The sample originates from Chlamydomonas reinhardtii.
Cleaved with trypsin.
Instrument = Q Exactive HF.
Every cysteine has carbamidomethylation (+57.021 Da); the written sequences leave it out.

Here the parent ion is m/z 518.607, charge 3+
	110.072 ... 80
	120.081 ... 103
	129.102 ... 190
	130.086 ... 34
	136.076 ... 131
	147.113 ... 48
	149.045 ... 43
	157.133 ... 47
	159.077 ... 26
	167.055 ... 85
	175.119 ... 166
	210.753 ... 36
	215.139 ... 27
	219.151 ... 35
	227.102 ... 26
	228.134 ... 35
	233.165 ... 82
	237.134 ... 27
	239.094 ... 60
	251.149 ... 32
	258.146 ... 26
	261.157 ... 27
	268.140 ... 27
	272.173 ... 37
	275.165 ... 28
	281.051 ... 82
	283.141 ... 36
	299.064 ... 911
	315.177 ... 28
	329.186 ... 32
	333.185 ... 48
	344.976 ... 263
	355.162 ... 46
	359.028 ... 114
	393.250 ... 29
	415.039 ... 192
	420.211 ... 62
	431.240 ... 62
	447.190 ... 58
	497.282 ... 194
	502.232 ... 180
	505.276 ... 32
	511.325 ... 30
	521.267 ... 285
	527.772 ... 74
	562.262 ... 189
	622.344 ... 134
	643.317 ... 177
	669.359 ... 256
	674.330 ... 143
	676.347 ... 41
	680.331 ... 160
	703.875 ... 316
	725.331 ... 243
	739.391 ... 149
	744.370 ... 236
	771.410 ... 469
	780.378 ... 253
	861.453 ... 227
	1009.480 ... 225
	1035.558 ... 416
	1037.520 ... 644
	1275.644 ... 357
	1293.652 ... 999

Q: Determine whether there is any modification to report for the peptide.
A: No modification to report.

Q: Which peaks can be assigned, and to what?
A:
  175.119 y1 +R
  333.185 y3 +GT
  521.267 y5 +TS
  1009.480 y9
  1293.652 y11 +QR
  703.875 y12(2+) +I
  261.157 b2 +FI
  771.410 b6
  315.177 y3-18
  1275.644 y11-18
  233.165 a2
  120.081 Imm-F
  136.076 Imm-Y

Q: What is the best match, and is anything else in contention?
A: FIQRPEYVTSGTR (confidence 99%)

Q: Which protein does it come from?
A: Elongation factor Tu, chloroplastic (CHLRE_03g159650v5, A0A2K3DWB3), residues 604 to 616.